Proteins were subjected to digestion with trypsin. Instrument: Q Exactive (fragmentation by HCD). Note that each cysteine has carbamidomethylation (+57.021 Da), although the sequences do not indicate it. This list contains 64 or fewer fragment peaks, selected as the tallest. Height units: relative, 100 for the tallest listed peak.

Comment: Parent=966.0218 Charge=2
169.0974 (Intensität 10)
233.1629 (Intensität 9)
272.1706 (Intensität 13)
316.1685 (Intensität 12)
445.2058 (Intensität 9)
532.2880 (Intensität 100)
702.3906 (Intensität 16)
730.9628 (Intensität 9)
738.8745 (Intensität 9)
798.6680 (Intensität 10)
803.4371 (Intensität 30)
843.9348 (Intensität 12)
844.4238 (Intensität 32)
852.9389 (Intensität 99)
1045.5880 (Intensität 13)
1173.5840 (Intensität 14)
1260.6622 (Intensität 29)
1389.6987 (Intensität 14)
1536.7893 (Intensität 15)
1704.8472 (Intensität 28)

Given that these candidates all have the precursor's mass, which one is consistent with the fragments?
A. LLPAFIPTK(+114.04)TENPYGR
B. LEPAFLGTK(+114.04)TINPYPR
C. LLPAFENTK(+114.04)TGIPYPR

Candidate C: LLPAFENTK(+114.04)TGIPYPR. Series b and y, matched ions: 4 for A, 3 for B and 10 for C.

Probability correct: 99%
Fragment ions: [(532.2880, "y4"), (852.9389, "y14^2"), (844.4238, "y14-NH3^2"), (803.4371, "y7"), (1260.6622, "y10"), (1704.8472, "y14"), (702.3906, "y6"), (1536.7893, "y12"), (1389.6987, "y11"), (1045.5880, "y8"), (272.1706, "y2"), (843.9348, "y14-H2O^2"), (169.0974, "int. PA"), (445.2058, "int. PAFE")]